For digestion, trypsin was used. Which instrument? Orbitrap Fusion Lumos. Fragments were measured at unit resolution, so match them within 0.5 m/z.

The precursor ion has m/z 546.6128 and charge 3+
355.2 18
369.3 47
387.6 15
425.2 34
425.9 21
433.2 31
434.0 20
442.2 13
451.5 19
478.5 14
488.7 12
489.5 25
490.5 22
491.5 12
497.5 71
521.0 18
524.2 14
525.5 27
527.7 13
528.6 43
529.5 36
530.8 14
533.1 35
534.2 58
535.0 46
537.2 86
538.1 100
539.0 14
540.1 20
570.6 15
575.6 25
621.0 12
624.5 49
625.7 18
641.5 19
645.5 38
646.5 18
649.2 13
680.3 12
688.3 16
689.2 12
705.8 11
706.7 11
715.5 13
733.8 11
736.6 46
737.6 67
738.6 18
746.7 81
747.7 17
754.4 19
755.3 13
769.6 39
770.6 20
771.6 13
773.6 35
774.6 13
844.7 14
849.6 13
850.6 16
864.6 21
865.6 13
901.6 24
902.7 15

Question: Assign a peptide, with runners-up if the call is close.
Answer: DHTGNVLQQVGDQVK (confidence 99%)

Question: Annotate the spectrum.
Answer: 369.3 b7²⁺ | 387.6 y7²⁺ | 451.5 y8²⁺ | 489.5 y4 | 497.5 b9²⁺ | 575.6 b11²⁺ | 624.5 b6 | 625.7 b6 iso1 | 645.5 y6 | 646.5 y6 iso1 | 737.6 b7 or b14-H2O²⁺ | 746.7 b14²⁺ | 773.6 y7 | 774.6 y7 iso1 | 901.6 y8 | 902.7 y8 iso1

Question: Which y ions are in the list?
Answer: y4, y6, y7 and y8.

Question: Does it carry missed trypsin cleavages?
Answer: No.

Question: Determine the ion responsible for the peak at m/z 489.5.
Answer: mz=489.5; ion=y4; description=the last 4 residues (DQVK), charge 1+

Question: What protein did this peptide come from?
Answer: BAT2 N-terminal domain-containing protein (SELMODRAFT_446880, D8SV41), residues 1187 to 1201; the same sequence is also encoded elsewhere (other genes: 1).